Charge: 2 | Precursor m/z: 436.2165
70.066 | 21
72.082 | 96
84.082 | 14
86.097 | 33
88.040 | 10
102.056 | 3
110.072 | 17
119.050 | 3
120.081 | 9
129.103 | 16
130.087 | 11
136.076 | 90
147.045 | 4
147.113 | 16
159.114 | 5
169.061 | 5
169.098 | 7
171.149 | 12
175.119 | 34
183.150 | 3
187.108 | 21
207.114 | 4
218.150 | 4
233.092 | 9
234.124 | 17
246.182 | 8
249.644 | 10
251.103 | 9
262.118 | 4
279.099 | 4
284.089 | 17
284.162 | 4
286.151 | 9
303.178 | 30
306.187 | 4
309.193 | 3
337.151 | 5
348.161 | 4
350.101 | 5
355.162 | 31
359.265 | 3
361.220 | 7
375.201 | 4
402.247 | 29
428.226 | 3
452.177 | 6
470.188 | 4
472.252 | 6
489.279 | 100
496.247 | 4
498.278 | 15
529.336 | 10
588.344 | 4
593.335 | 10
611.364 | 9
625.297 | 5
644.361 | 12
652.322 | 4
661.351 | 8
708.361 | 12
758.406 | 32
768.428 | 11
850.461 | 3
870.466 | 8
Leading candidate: (-17.03)-QGDVSVQR
Confidence in the match: near certain, 99%
PTMs: cyclisation to pyroglutamate on the N-terminus; Elemental formula: C35H58N12O14; Calculated mass: 870.4195 Da; Error: -1.3 ppm; Matched intensity: 38%; Backbone bonds with an ion: 6 of 7
Fragment assignments: imm. V 72.082, imm. D 88.040, b2+ 169.061, y1+ 175.119, b3+ 284.089, y2-NH3+ 286.151, y2+ 303.178, y3+ 402.247, b5-H2O+ 452.177, b5+ 470.188, y4-NH3+ 472.252, y4+ 489.279, y5+ 588.344

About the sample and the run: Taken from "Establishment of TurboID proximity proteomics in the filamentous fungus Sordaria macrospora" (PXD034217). Species of origin: Sordaria macrospora. Sample conditions: material: mycelium; medium: Sordaria Westergaard's medium with 50 nM biotin and 40 mg/L arginine; time: 4 days growth; treatment: biotin boost 10 µM, 30 min; extract: biotin affinity purification (Strep-Tactin). The digestion used trypsin. The experiment used Q Exactive HF as its mass spectrometer. The peak lists were processed by MaxQuant, which moves fragments of known charge to their 1+ m/z.